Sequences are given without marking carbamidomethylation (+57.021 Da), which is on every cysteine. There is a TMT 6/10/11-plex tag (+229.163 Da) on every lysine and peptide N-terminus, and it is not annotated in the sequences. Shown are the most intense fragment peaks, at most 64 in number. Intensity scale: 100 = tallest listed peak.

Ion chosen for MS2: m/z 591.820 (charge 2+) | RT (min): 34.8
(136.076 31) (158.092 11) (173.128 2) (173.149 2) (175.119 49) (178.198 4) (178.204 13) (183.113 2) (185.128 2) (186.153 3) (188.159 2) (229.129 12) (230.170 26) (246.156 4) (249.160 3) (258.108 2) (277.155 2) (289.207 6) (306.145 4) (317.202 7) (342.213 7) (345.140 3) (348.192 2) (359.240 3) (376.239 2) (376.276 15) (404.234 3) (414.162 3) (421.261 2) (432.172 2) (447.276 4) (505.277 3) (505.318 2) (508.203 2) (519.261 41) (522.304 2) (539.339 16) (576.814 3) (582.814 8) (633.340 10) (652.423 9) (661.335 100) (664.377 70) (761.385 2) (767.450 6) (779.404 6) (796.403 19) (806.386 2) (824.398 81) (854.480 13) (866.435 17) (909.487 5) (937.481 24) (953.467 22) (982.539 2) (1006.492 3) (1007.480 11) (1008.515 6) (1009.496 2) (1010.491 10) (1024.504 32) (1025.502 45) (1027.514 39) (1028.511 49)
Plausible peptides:
  SSDAAYLAR (confidence 99%)
Modifications: only the fixed ones | Theoretical neutral mass: 1181.6243 Da | Matched intensity: 64% | Bond coverage: 7 of 8 | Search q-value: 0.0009 | Peptide ends: one end was not made by the enzyme
Ions assigned: imm. Y 136.076; y1-NH3 158.092; y1 175.119; int(LA) 185.128; y2-NH3 229.129; cleaved tag 230.170; y2 246.156; int(YL-CO) 249.160; int(DAA) 258.108; int(YL) 277.155; a1 289.207; int(AAY) 306.145; b1 317.202; y3-NH3 342.213; int(SDAA) 345.140; int(AYL) 348.192; y3 359.240; a2 376.239; b2 404.234; y4-NH3 505.277; b3 519.261; y4 522.304; precursor-H2O++ 582.814; a5 633.340; b5 661.335; y6 664.377; y7 779.404; a6 796.403; b6-H2O 806.386; b6 824.398; y8 866.435; a7 909.487; b7 937.481; b8 1008.515

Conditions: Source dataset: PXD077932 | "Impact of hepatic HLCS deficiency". The sample originates from Mus musculus. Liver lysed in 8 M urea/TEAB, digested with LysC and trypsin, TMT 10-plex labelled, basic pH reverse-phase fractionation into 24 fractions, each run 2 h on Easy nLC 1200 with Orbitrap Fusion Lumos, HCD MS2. Experimental condition: run type: fraction series; material: liver; genotype: Hlcs floxed; time: 24 h fasted; tmt mix: eGFP-injected control and iCre-injected Hlcs liver knockout; fraction: 24. Protease for the digest: trypsin. Mass spectrometer: Orbitrap Fusion Lumos. Fragmentation method: HCD.